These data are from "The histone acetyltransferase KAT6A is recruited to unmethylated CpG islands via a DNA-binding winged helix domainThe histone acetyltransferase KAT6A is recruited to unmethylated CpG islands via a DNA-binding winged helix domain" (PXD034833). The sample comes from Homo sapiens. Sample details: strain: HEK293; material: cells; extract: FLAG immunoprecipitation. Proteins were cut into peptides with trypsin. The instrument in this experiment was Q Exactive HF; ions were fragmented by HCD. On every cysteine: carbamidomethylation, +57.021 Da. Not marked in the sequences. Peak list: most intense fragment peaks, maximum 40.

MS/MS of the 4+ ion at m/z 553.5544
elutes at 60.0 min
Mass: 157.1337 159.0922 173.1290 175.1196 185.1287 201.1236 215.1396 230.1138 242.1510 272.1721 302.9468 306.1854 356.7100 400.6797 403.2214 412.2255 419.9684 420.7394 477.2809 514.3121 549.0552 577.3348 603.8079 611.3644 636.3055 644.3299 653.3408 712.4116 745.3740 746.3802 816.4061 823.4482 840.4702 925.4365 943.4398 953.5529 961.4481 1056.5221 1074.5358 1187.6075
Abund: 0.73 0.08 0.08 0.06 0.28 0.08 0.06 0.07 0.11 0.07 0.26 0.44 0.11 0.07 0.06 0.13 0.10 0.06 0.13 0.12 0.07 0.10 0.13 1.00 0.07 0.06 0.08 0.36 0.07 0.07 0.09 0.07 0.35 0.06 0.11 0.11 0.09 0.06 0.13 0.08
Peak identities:
175.1196 → y1 +R
272.1721 → y2 +P
514.3121 → y5 +GGK
611.3644 → y6 +P
306.1854 → y6++
712.4116 → y7 +T
356.7100 → y7++
840.4702 → y8 +Q
420.7394 → y8++
953.5529 → y9 +L
477.2809 → y9++
577.3348 → y11++ +SL
185.1287 → b2 +AL
816.4061 → b8
823.4482 → y8-NH3
412.2255 → y8-NH3++
157.1337 → a2
549.0552 → parent-H2O++++
173.1290 → internal SL-CO
201.1236 → internal SL
230.1138 → internal QT
242.1510 → internal LQ
Best hit: ALETSKADLESLLQTPGGKPR
Conf.: very high
Calculated monoisotopic mass: 2210.1907 Da
Intensity explained: 74%
Bonds covered: 10 of 20
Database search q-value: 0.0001
Protein match: Condensin-2 complex subunit G2 (NCAPG2, Q86XI2)
Residues: 791-811
Species: Homo sapiens
Observed mass: 2210.188 Da
Stretches of unproven order: A1-L2, E3-D8, L9-E10, S11-L12, G17-K19